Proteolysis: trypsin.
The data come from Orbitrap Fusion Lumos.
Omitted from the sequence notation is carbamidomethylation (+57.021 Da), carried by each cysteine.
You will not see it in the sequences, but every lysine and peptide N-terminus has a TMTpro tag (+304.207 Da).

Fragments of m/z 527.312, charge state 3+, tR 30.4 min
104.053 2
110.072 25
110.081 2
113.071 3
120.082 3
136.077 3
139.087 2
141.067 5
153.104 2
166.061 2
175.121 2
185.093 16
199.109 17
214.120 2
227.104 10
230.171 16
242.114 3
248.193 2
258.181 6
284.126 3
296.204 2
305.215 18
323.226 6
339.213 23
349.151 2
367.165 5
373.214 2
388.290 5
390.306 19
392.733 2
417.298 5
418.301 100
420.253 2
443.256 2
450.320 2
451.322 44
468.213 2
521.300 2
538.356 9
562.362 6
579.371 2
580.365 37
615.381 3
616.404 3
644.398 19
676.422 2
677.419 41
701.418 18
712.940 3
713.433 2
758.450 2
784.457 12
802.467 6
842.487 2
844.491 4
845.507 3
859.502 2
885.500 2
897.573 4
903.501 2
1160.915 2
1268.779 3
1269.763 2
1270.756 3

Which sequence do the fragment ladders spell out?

At charge 3+, a precursor m/z of 527.312 gives a neutral mass of 1578.914 Da.

Take water plus a proton (19.018) as the start and read the y series from the C-terminus:
y1 451.322: +432.304 = K(+304.21)
y2 580.365: +129.043 = E
y3 677.419: +97.054 = P
From the end of the y ladder to the whole peptide (MH+): 902.50 = an unresolved gap

b series | from N-terminus | start H+ (1.007):
b1 418.301: +417.294 = L/I with the terminal +304.21
b3 644.398: +226.097 = a gap that could be E + P
b4 701.418: +57.020 = G
b5 802.467: +101.049 = T

Between the cleavages of b 802.467 and y 677.419, by the precursor mass: 101.04 = T

So far the sequence reads L[gap 226.097]GTTPEK, with masses in place of the unread parts. L = Leu or Ile.

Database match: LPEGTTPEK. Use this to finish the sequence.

The gap of 226.097 is PE, calculated 226.095.
Peptide mass: 1578.911 Da (calculated).

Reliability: 99%
Peak assignments:
  451.32 y1
  580.37 y2
  677.42 y3
  339.21 y3++
  418.30 b1
  644.40 b3
  701.42 b4
  802.47 b5
  784.46 b5-H2O
  885.50 b6-H2O
  390.31 a1
  616.40 a3
  199.11 internal-TP
  227.10 internal-PE
  284.13 internal-PEG
  305.22 tag ion